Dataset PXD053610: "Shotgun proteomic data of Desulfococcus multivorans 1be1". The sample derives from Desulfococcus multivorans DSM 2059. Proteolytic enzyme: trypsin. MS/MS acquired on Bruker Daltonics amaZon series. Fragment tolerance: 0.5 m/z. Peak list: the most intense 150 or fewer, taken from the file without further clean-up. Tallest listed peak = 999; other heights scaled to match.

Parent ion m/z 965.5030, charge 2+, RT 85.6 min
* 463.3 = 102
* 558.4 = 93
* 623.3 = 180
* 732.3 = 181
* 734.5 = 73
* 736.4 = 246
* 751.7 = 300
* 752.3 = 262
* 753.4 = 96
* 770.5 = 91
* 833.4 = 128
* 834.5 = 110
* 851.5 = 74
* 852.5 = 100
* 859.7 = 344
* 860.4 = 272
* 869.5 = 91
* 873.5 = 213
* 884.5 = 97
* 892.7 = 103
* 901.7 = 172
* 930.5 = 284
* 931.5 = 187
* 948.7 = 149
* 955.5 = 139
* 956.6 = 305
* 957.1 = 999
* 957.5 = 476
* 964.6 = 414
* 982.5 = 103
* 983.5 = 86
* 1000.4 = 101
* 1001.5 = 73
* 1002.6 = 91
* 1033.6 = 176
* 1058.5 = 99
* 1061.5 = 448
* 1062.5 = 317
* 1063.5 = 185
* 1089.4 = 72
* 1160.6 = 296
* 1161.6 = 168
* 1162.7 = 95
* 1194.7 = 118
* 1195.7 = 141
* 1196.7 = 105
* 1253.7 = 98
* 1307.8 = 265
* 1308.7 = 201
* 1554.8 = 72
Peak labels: y5 (463.3), y6 +C[Carbamidomethyl] (623.3), y7 +I (736.4), y8 +H (873.5), y9 +G (930.5), y10 +M (1061.5), y11 +V (1160.6), y15^2+ (751.7), y17^2+ +SE (859.7), b8 (770.5), b9 +V (869.5), b10 +M (1000.4), b12 +GH (1194.7), b13 +I (1307.8), b14^2+ +C[Carbamidomethyl] (734.5), b15 +S (1554.8), b18^2+ +GAT (892.7), b8-18 (752.3), b9-18 (851.5), b9-17 (852.5), b10-18 (982.5), precursor-18^2+ (956.6), precursor-17^2+ (957.5), y9 M+1 (931.5), b10 M+1 (1001.5), y10 M+1 (1062.5), y11 M+1 (1161.6), b13 M+1 (1308.7)
ID: LVSEGANVVMGHIC[Carbamidomethyl]SGATK, probability 0.99
Modifications: carbamidomethylation on C14
Chemical formula: C80H136N24O27S2
Bond coverage: 11 of 18
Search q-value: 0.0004
Protein's organism: Desulfococcus multivorans
Neutral mass: 1928.991 Da
Residues whose order the peaks leave open: L1-V2, S3-E4, G5-V8, G16-T18